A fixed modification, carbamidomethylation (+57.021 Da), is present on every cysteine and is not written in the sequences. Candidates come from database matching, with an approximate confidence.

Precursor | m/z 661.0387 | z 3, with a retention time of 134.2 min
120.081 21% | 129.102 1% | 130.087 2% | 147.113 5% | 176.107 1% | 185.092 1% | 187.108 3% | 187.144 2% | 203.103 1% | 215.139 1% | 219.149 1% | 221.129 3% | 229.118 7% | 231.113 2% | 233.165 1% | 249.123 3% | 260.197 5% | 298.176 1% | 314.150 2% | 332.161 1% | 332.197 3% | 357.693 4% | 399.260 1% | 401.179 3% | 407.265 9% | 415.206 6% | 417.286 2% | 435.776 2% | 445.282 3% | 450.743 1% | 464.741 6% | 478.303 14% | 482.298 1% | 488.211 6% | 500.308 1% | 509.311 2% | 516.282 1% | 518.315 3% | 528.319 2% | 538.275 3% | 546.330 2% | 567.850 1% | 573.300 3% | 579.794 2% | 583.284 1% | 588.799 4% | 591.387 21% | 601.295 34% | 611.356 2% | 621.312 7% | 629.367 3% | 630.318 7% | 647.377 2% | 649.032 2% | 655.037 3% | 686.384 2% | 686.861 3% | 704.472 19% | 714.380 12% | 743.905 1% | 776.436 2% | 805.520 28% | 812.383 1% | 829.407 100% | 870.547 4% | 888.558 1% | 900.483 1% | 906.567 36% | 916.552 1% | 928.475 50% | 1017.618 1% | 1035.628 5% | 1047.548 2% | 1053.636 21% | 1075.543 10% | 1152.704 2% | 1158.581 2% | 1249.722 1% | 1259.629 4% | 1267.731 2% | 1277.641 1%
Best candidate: REDSILDVFTTILAFIK
Match probability: 99%
Alternative assignments: none
Error: +0.6 ppm | Intensity explained: 91% | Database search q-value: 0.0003 | Order not fixed by the main ion series: R1-D3
Explained peaks:
120.081  immonium F
129.102  y1-H2O
130.087  y1-NH3
147.113  y1
185.092  int(TT-H2O)
187.144  int(TI-CO)
203.103  int(TT)
215.139  int(TI)
221.129  int(FT-CO)
229.118  int(LD)
231.113  int(FT-H2O)
249.123  int(FT)
260.197  y2
332.197  int(LAF)
357.693  b6++
399.260  int(TILA)
401.179  b3
407.265  y3
415.206  b7++
445.282  int(ILAF)
464.741  b8++
478.303  y4
488.211  b4
518.315  y9-H2O++
538.275  b9++
567.850  y10-H2O++
573.300  a5
579.794  b10-H2O++
583.284  b5-H2O
588.799  b10++
591.387  y5
601.295  b5
630.318  b11-H2O++
655.037  parent-H2O+++
686.384  a6
686.861  b12-H2O++
704.472  y6
714.380  b6
805.520  y7
812.383  b7-NH3
829.407  b7
888.558  y8-H2O
900.483  a8
906.567  y8
928.475  b8
1035.628  y9-H2O
1047.548  a9
1053.636  y9
1075.543  b9
1152.704  y10
1158.581  b10-H2O
1249.722  y11-H2O
1259.629  b11-H2O
1267.731  y11
1277.641  b11

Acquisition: Organism(s): Saccharomyces cerevisiae. Protein digestion was performed with trypsin. Instrument | Orbitrap Fusion Lumos.